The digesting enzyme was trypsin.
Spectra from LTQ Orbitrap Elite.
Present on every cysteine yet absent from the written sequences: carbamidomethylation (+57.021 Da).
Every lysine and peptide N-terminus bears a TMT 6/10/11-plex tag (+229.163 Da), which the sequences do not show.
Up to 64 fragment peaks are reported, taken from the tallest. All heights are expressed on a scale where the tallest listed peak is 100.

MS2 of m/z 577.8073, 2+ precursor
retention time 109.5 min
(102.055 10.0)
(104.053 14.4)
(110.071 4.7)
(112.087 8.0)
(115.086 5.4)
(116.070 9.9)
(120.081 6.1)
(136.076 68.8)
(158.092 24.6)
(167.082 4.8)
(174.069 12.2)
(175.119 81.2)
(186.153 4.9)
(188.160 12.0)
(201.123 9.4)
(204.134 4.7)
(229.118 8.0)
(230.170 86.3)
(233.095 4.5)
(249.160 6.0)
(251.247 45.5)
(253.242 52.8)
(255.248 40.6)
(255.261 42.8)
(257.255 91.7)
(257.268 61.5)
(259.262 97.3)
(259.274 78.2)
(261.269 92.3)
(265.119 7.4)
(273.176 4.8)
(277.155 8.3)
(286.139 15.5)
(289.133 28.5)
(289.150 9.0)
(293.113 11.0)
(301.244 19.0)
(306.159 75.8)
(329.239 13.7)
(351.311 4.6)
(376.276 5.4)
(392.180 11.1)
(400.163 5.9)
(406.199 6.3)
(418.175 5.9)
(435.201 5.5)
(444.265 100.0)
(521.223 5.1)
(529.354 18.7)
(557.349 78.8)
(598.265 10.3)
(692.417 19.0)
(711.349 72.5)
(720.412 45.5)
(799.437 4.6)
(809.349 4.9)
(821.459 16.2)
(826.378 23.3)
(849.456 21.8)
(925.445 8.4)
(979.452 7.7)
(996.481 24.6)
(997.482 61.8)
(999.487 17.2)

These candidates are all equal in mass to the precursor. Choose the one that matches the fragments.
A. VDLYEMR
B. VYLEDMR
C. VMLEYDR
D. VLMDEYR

A fits best. Totals of matched b and y ions: 11 for A, 5 for B, 3 for C and 3 for D.

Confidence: 99%
Peak identities:
175.119,y1
306.159,y2
435.201,y3
598.265,y4
711.349,y5
826.378,y6
329.239,b1
444.265,b2
557.349,b3
720.412,b4
849.456,b5
158.092,y1-NH3
289.133,y2-NH3
418.175,y3-NH3
809.349,y6-NH3
301.244,a1
529.354,a3
692.417,a4
821.459,a5
201.123,internal-DL-CO
229.118,internal-DL
249.160,internal-LY-CO
265.119,internal-YE-CO
277.155,internal-LY
293.113,internal-YE
392.180,internal-DLY
406.199,internal-LYE
521.223,internal-DLYE
102.055,imm. E
104.053,imm. M
112.087,imm. R-NH3
136.076,imm. Y
230.170,cleaved tag